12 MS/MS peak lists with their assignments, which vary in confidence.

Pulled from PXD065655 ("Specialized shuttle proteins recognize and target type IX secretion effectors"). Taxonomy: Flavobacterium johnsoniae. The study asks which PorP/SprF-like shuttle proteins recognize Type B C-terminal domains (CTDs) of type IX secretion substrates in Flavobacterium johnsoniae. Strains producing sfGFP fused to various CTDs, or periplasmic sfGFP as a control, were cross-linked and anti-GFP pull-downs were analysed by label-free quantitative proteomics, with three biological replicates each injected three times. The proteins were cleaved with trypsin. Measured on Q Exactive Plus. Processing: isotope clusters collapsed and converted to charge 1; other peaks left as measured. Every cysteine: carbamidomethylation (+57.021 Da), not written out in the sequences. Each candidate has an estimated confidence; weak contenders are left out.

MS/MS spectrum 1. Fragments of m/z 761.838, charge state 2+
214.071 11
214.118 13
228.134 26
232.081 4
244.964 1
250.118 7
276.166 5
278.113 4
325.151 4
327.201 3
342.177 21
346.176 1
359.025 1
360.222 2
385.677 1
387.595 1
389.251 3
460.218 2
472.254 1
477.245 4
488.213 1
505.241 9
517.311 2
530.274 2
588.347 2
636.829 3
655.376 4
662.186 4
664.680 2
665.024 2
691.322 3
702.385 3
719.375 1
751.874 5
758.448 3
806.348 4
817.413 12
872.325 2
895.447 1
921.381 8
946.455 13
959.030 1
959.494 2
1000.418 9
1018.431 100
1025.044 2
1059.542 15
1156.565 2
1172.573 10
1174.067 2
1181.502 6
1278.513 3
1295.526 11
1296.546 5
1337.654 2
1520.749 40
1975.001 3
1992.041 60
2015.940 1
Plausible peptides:
1. DILENCSEGEQTK (confidence 0.60)
Ion assignments: 691.322 -> y6, 1018.431 -> b9, 1000.418 -> b9-H2O

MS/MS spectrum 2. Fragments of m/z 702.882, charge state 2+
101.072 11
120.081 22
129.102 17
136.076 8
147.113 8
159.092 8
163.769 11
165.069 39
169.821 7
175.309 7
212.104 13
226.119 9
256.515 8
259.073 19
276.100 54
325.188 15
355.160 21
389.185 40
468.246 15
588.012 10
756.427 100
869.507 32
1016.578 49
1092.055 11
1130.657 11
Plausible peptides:
1. M(+15.99)QIFLPQELAAK (confidence 0.90)
Formula: C64H105N15O18S; Calculated mass: 1403.7483 Da; Taxon: Flavobacterium johnsoniae; Residues the ladder does not order: M1-Q2, P6-A11
Ion assignments: 147.113 -> y1, 756.427 -> y7, 869.507 -> y8, 1016.578 -> y9, 276.100 -> b2, 389.185 -> b3, 129.102 -> y1-H2O, 212.104 -> b2-CH4SO, 259.073 -> b2-NH3, 325.188 -> b3-CH4SO, 226.119 -> internal PQ, 355.160 -> internal PQE, 468.246 -> internal LPQE, 101.072 -> immonium Q, 120.081 -> immonium F

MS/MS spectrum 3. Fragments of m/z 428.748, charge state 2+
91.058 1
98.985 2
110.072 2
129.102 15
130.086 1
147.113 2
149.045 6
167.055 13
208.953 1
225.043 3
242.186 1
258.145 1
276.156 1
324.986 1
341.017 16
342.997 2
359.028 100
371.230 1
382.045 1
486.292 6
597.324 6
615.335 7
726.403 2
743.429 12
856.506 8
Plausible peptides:
1. HALTSISK (confidence 0.60)
Ion assignments: 147.113 -> y1, 129.102 -> y1-H2O, 130.086 -> y1-NH3, 110.072 -> immonium H

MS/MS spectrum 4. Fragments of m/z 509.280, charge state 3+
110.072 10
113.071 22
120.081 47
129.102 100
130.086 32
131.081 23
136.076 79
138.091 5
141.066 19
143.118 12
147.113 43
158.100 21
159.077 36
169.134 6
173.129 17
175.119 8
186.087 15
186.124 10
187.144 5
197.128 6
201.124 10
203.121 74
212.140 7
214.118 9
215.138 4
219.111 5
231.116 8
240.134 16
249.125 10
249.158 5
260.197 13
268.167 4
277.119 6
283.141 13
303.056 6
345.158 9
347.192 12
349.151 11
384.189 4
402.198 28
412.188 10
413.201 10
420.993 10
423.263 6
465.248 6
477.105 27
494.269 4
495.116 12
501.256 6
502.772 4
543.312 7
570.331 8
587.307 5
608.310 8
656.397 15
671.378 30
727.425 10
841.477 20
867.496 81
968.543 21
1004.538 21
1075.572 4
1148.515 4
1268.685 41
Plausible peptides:
1. GTVDGKTPVTFYIK (confidence 0.99)
Formula: C71H112N16O21; Calculated mass: 1524.8188 Da; Taxon: Flavobacterium johnsoniae; Residues the ladder does not order: G1-T2, D4-K6, P8-V9
Ion assignments: 147.113 -> y1, 260.197 -> y2, 423.263 -> y3, 570.331 -> y4, 671.378 -> y5, 867.496 -> y7, 968.543 -> y8, 1268.685 -> y11, 159.077 -> b2, 129.102 -> y1-H2O, 130.086 -> y1-NH3, 141.066 -> b2-H2O, 240.134 -> b3-H2O, 412.188 -> b5-H2O, 131.081 -> a2, 169.134 -> internal PV-CO, 173.129 -> internal TV-CO, 186.124 -> internal GK, 197.128 -> internal PV, 201.124 -> internal TV, 249.125 -> internal TF, 402.198 -> internal DGKT, 608.310 -> internal PVTFY, 120.081 -> immonium F, 136.076 -> immonium Y

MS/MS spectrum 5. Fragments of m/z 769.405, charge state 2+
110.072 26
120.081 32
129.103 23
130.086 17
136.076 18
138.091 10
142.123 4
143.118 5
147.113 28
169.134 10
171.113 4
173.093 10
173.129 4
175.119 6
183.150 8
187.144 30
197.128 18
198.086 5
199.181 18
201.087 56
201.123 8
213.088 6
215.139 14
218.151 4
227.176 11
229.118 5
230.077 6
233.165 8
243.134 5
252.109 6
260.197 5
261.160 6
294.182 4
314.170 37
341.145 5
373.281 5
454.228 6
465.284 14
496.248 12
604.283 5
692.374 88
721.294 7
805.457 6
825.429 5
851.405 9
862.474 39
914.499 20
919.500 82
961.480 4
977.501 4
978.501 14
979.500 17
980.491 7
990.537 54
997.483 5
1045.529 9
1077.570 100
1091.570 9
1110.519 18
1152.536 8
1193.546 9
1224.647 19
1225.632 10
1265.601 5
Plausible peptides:
1. AELFSAGGLPVSSFR (confidence 0.99)
Formula: C70H108N18O21; Calculated mass: 1536.7936 Da; Taxon: Flavobacterium johnsoniae; Residues the ladder does not order: A1-E2, P10-V11, S12-F14
Ion assignments: 175.119 -> y1, 496.248 -> y4, 692.374 -> y6, 805.457 -> y7, 862.474 -> y8, 919.500 -> y9, 990.537 -> y10, 1077.570 -> y11, 1224.647 -> y12, 201.087 -> b2, 314.170 -> b3, 173.093 -> a2, 143.118 -> internal GL-CO, 169.134 -> internal PV-CO, 171.113 -> internal GL, 197.128 -> internal PV, 215.139 -> internal EL-CO, 233.165 -> internal LF-CO, 243.134 -> internal EL, 261.160 -> internal LF, 120.081 -> immonium F

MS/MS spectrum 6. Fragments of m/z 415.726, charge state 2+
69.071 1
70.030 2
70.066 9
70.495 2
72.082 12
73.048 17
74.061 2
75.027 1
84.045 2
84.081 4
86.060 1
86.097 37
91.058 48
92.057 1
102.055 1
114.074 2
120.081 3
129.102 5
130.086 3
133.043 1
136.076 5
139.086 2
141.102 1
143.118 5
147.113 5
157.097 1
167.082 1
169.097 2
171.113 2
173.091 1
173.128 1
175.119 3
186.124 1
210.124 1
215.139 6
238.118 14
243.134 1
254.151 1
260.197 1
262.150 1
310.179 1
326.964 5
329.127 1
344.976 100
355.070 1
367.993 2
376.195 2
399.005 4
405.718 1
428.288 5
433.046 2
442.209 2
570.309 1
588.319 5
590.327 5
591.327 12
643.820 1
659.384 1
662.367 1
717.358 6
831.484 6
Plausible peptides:
1. IECPALK (confidence 0.99)
Formula: C36H63N9O11S; Calculated mass: 829.4368 Da; Taxon: Flavobacterium johnsoniae; Residues the ladder does not order: P4-A5
Ion assignments: 147.113 -> y1, 260.197 -> y2, 428.288 -> y4, 588.319 -> y5, 717.358 -> y6, 243.134 -> b2, 129.102 -> y1-H2O, 130.086 -> y1-NH3, 215.139 -> a2, 329.127 -> internal CPA, 442.209 -> internal CPAL, 70.066 -> immonium P, 84.045 -> immonium E-H2O, 84.081 -> immonium K-NH3, 86.097 -> immonium L/I, 102.055 -> immonium E, 133.043 -> immonium C(cam)

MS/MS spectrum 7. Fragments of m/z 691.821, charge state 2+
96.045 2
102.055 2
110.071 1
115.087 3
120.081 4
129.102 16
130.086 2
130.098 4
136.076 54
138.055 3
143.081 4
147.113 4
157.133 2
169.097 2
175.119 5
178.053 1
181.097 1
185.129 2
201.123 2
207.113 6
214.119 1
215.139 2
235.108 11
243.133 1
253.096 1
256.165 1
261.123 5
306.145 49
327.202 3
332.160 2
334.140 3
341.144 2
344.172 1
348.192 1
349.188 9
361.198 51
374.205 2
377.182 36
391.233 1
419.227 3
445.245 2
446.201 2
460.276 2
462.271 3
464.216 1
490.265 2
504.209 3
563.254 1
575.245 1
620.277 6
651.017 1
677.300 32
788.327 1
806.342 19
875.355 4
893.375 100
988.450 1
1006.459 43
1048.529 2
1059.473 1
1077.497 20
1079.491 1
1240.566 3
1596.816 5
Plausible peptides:
1. AAYAISEGGSDWR (confidence 0.99)
Formula: C60H87N17O21; Calculated mass: 1381.6262 Da; Taxon: Flavobacterium johnsoniae; Residues the ladder does not order: S10-D11
Ion assignments: 175.119 -> y1, 361.198 -> y2, 563.254 -> y4, 620.277 -> y5, 677.300 -> y6, 806.342 -> y7, 893.375 -> y8, 1006.459 -> y9, 1077.497 -> y10, 1240.566 -> y11, 143.081 -> b2, 306.145 -> b3, 377.182 -> b4, 490.265 -> b5, 344.172 -> y2-NH3, 788.327 -> y7-H2O, 875.355 -> y8-H2O, 988.450 -> y9-H2O, 115.087 -> a2, 349.188 -> a4, 462.271 -> a5, 157.133 -> internal AI-CO, 185.129 -> internal AI, 201.123 -> internal IS, 207.113 -> internal AY-CO, 235.108 -> internal AY, 348.192 -> internal YAI, 419.227 -> internal AYAI, 102.055 -> immonium E, 136.076 -> immonium Y

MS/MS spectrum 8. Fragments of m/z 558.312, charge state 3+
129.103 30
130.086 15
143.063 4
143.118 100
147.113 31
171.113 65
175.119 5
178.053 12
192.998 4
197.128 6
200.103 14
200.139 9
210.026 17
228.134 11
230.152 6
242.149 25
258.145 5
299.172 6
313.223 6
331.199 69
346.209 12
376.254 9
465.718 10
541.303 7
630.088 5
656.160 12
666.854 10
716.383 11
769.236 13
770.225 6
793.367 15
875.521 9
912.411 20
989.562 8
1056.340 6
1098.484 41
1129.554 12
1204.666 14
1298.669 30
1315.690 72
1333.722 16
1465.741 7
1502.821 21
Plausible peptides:
1. AVAVQNTNTAEVVTKK (confidence 0.99)
Formula: C71H125N21O25; Calculated mass: 1671.9155 Da; Taxon: Flavobacterium johnsoniae; Residues the ladder does not order: A1-V2, N6-T7, T9-V13, T14-K15
Ion assignments: 147.113 -> y1, 376.254 -> y3, 875.521 -> y8, 989.562 -> y9, 1204.666 -> y11, 666.854 -> y12 2+, 716.383 -> y13 2+, 1502.821 -> y14, 171.113 -> b2, 242.149 -> b3, 129.103 -> y1-H2O, 130.086 -> y1-NH3, 1315.690 -> y12-NH3, 143.118 -> a2, 200.139 -> internal VQ-CO, 228.134 -> internal VQ, 230.152 -> internal TK, 299.172 -> internal AVQ

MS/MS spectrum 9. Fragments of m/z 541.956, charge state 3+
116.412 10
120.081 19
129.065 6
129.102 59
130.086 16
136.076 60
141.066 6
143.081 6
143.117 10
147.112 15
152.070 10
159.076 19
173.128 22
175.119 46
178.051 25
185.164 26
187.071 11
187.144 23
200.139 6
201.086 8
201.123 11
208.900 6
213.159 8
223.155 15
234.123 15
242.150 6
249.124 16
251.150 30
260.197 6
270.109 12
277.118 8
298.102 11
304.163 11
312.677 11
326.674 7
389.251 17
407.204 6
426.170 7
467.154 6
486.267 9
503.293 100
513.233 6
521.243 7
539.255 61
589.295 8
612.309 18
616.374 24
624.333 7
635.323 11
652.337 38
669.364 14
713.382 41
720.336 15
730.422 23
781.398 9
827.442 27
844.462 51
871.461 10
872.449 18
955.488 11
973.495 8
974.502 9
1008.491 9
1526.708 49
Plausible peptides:
1. LHSSNLQNNINTLR (confidence 0.99)
Formula: C67H114N24O23; Calculated mass: 1622.8489 Da; Taxon: Flavobacterium johnsoniae; Residues the ladder does not order: L1-H2, S3-N5, T12-L13
Ion assignments: 175.119 -> y1, 389.251 -> y3, 503.293 -> y4, 616.374 -> y5, 730.422 -> y6, 844.462 -> y7, 251.150 -> b2, 539.255 -> b5, 652.337 -> b6, 326.674 -> b6 2+, 1008.491 -> b9, 486.267 -> y4-NH3, 827.442 -> y7-NH3, 955.488 -> y8-NH3, 407.204 -> b4-H2O, 521.243 -> b5-H2O, 635.323 -> b6-NH3, 223.155 -> a2, 242.150 -> internal LQ, 426.170 -> internal HSSN

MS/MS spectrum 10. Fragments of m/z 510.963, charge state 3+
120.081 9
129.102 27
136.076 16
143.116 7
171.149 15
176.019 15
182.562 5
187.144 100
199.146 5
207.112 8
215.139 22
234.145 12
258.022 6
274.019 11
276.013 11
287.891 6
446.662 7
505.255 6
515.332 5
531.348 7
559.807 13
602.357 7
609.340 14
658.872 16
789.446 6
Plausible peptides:
1. TIVVSDKAADILASK (confidence 0.90)
Formula: C67H119N17O23; Calculated mass: 1529.8665 Da; Taxon: Flavobacterium johnsoniae; Residues the ladder does not order: T1-I2, S5-D10, I11-A13, S14-K15
Ion assignments: 234.145 -> y2, 531.348 -> y5, 559.807 -> y11 2+, 609.340 -> y12 2+, 658.872 -> y13 2+, 215.139 -> b2, 129.102 -> y1-H2O, 187.144 -> a2, 171.149 -> internal VV-CO, 199.146 -> internal VV

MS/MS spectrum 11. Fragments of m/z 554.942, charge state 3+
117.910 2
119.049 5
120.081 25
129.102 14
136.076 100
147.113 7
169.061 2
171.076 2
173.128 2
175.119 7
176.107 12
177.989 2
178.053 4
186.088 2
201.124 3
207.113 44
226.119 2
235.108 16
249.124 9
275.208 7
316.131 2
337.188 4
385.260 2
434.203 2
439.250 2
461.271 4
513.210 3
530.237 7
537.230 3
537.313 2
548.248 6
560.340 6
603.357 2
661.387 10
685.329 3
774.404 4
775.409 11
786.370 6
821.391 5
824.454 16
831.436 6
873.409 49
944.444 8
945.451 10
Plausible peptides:
1. QGFTNYQYTVADKK (confidence 0.99)
Formula: C75H111N19O24; Calculated mass: 1661.8049 Da; Taxon: Flavobacterium johnsoniae; Residues the ladder does not order: Q1-G2, F3-T4, Y6-Q7, A11-D12
Ion assignments: 147.113 -> y1, 275.208 -> y2, 461.271 -> y4, 560.340 -> y5, 661.387 -> y6, 824.454 -> y7, 186.088 -> b2, 434.203 -> b4, 548.248 -> b5, 129.102 -> y1-H2O, 169.061 -> b2-NH3, 316.131 -> b3-NH3, 530.237 -> b5-H2O, 173.128 -> internal TV-CO, 201.124 -> internal TV, 249.124 -> internal FT, 120.081 -> immonium F, 136.076 -> immonium Y

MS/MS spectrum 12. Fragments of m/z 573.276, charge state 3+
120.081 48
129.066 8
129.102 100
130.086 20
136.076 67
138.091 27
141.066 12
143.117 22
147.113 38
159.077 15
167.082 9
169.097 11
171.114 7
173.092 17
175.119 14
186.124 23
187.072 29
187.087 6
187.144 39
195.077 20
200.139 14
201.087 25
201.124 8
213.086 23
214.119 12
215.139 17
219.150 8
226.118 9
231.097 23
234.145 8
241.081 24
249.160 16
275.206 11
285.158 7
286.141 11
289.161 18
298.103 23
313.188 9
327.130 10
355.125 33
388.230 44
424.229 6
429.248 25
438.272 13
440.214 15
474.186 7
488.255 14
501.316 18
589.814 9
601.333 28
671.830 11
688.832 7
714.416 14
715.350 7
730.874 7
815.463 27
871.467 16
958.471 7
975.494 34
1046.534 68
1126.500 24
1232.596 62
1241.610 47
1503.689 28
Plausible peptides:
1. EEGGLGEACTIYYKK (confidence 0.99)
Formula: C75H116N18O26S; Calculated mass: 1716.8029 Da; Taxon: Flavobacterium johnsoniae; Residues the ladder does not order: E1-L5, G6-E7
Ion assignments: 147.113 -> y1, 275.206 -> y2, 438.272 -> y3, 601.333 -> y4, 714.416 -> y5, 815.463 -> y6, 975.494 -> y7, 488.255 -> y7 2+, 1046.534 -> y8, 1232.596 -> y10, 129.102 -> y1-H2O, 130.086 -> y1-NH3, 958.471 -> y7-NH3, 241.081 -> b2-H2O, 298.103 -> b3-H2O, 355.125 -> b4-H2O, 231.097 -> a2, 285.158 -> internal GGLG, 440.214 -> internal IYY, 136.076 -> immonium Y